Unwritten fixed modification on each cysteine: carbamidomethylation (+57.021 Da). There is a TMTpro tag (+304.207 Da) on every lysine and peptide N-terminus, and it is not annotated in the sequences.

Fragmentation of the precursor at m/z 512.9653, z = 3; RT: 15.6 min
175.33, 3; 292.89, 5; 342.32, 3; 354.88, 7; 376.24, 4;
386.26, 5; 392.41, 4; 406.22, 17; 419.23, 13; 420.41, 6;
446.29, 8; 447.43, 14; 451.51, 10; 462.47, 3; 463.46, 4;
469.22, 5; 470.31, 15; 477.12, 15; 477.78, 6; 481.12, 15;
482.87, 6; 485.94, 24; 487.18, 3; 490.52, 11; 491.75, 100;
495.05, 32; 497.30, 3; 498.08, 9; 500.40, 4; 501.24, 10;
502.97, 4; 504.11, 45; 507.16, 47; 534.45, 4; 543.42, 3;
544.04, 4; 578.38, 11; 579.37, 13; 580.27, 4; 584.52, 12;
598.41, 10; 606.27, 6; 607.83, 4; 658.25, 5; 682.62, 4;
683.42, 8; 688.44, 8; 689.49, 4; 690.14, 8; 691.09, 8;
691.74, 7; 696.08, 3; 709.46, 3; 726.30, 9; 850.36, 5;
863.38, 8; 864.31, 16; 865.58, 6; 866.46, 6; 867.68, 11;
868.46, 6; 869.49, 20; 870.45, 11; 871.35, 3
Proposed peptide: AAHVQQM(ox)K
Match confidence: 0.99
Also possible: none
Mods: oxidation on M7; Formula: C54[13C]14H115N15[15N]4O18S; Calculated mass: 1535.8739 Da; Precursor error: +0.1 ppm; Share of listed intensity explained: 22%; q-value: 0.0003; Protein: Protein unc-13 homolog B (UNC13B, O14795); Protein positions: 578-585; Protein's organism: Homo sapiens; Neutral mass: 1535.874 Da
Peaks accounted for: p-H2O+++ = 507.16 | b5++ = 406.22 | b6++ = 470.31 | b2 = 447.43 | b3 = 584.52 | y1 = 451.51 | y2 = 598.41 | y3 = 726.30 | b4 = 683.42 | b7++ = 544.04 | b1 = 376.24 | b4++ = 342.32

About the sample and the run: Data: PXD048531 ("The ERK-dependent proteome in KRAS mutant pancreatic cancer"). The sample under study is from Homo sapiens. Conditions of this sample: material: cultured cells; health: pancreatic ductal adenocarcinoma (KRAS mutant); extract: total peptides (global proteome); multiplexed conditions: SCH772984 1 uM vs vehicle (DMSO), 1 h and 24 h; fraction: 8. The digest was prepared with trypsin. Precursors were fragmented using CID; instrument: Orbitrap Fusion Lumos. Fragments were measured at unit resolution, so match them within 0.5 m/z.